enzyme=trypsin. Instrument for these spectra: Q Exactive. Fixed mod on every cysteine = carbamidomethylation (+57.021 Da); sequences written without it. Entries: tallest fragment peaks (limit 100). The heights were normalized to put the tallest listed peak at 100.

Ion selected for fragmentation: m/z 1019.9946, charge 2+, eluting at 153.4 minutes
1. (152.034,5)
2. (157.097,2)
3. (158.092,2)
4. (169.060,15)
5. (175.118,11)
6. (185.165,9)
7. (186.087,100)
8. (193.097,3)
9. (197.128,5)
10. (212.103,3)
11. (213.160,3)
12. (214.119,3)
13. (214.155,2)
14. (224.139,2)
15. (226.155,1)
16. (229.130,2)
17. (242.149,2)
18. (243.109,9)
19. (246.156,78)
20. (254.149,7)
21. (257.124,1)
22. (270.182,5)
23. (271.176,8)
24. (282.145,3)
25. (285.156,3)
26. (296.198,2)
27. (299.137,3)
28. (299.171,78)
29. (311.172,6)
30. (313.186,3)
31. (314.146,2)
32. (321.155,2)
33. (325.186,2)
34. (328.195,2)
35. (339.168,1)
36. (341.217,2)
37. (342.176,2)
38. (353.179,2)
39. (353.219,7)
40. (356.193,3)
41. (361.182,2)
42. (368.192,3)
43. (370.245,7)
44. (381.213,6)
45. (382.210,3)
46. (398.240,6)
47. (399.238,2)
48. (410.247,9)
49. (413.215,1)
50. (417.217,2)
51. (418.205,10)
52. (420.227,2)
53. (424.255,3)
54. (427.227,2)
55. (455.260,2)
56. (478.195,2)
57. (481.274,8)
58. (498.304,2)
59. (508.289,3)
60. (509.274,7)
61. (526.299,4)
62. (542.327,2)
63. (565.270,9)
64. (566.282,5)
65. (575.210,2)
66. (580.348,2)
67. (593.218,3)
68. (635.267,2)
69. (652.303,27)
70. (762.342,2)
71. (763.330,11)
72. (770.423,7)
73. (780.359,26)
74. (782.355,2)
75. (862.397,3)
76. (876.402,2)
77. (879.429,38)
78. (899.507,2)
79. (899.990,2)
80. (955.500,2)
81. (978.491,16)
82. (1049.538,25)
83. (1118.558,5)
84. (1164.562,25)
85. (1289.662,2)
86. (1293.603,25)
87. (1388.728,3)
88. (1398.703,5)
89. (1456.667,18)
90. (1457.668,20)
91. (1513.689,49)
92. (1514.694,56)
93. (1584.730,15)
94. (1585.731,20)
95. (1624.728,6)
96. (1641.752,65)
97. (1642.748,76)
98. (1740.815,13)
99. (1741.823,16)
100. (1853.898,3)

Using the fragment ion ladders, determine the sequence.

The 2+ precursor ion, m/z 1019.9946, has neutral mass 2037.975 Da.

From a start of water plus a proton (19.018), the y ions read from the C-terminal end:
y1 175.118: +156.100 = R
y2 246.156: +71.038 = A
y3 361.182: +115.026 = D
y4 418.205: +57.023 = G
y5 565.270: +147.065 = F
y6 652.303: +87.033 = S
y7 780.359: +128.056 = Q
y8 879.429: +99.070 = V
y9 978.491: +99.062 = V
y10 1049.538: +71.047 = A
y11 1164.562: +115.024 = D
y12 1293.603: +129.041 = E
y13 1456.667: +163.064 = Y
y14 1513.689: +57.022 = G
y15 1584.730: +71.041 = A
y16 1641.752: +57.022 = G
y17 1740.815: +99.063 = V
y18 1853.898: +113.083 = L/I
From the final y ion to the full peptide (MH+): 185.08 = a gap that fits A + N, or G + Q (order open)

b ions: N-terminus first, starting mass one proton (1.007):
b2 186.087: +185.080 = a gap that fits A + N, or G + Q (order open)
b3 299.171: +113.084 = L/I
b4 398.240: +99.069 = V
b5 455.260: +57.020 = G
b6 526.299: +71.039 = A

Putting the steps together: {185.080}LVGAGYEDAVVQSFGDAR. This is not a full sequence. L stands for leucine or isoleucine, which have the same mass.

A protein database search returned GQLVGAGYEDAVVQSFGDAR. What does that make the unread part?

GQ accounts for the 185.080 gap (calc. 185.080).
Peptide mass: 2037.976 Da (calculated).

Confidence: 99%
Annotated peaks: internal VG (157.097), a2 (158.092), b2-NH3 (169.060), y1 (175.118), internal LV-CO (185.165), b2 (186.087), internal LV (213.160), internal QL-CO (214.155), y2-NH3 (229.130), internal QL (242.149), y2 (246.156), internal LVG (270.182), a3 (271.176), b3-NH3 (282.145), internal VGAG (285.156), b3 (299.171), internal QLV (341.217), y3 (361.182), a4 (370.245), b4-NH3 (381.213), b4 (398.240), y4 (418.205), b5 (455.260), a6 (498.304), b6-H2O (508.289), b6-NH3 (509.274), b6 (526.299), y5 (565.270), y6 (652.303), y7-NH3 (763.330), y7 (780.359), y8-NH3 (862.397), y8 (879.429), y9 (978.491), y10 (1049.538), y11 (1164.562), y12 (1293.603), y13 (1456.667), y13 M+1 (1457.668), y14 (1513.689), y14 M+1 (1514.694), y15 (1584.730), y15 M+1 (1585.731), y16-NH3 (1624.728), y16 (1641.752), y16 M+1 (1642.748), y17 (1740.815), y17 M+1 (1741.823), y18 (1853.898)